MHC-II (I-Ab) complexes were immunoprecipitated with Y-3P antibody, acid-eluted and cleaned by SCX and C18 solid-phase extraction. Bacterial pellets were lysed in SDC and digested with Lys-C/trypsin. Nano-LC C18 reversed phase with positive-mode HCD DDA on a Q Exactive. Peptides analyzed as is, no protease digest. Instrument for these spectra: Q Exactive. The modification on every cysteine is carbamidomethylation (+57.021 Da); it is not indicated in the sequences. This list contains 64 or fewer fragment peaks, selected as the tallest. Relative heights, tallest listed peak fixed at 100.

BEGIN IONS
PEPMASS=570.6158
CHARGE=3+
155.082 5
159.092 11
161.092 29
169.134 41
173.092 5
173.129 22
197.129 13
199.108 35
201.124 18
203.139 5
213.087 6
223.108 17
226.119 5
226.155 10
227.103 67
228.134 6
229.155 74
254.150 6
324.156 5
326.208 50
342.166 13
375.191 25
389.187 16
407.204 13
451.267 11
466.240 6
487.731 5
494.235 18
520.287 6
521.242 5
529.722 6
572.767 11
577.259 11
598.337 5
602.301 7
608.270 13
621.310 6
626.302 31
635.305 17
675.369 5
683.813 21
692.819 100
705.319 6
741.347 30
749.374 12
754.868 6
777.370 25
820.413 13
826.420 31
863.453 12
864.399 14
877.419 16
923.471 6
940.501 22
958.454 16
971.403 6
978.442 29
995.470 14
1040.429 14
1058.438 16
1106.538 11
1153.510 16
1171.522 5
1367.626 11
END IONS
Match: SYRSPWSNKYDPPL [99%]
Formula: C79H112N20O23
Calculated monoisotopic mass: 1708.8209 Da
Precursor mass error: +2.7 ppm
Backbone bonds with an ion: 9 of 13
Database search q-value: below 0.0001
Protein: F-actin-capping protein subunit beta (Capzb, P47757)
Protein positions: 70-83
Measured neutral mass: 1708.826 Da
Residues the ladder does not order: S1-R3, P5-W6, P13-L14
Marked peaks: {"imm W": 159.092, "int(DP)": 213.087, "a2": 223.108, "y2": 229.155, "y3": 326.208, "b6 2+": 389.187, "b3": 407.204, "a4": 466.240, "b4": 494.235, "b10-H2O 2+": 626.302, "b10 2+": 635.305, "b11-H2O 2+": 683.813, "b11 2+": 692.819, "b12 2+": 741.347, "a6": 749.374, "b6": 777.370, "b7": 864.399, "b8": 978.442, "b9": 1106.538}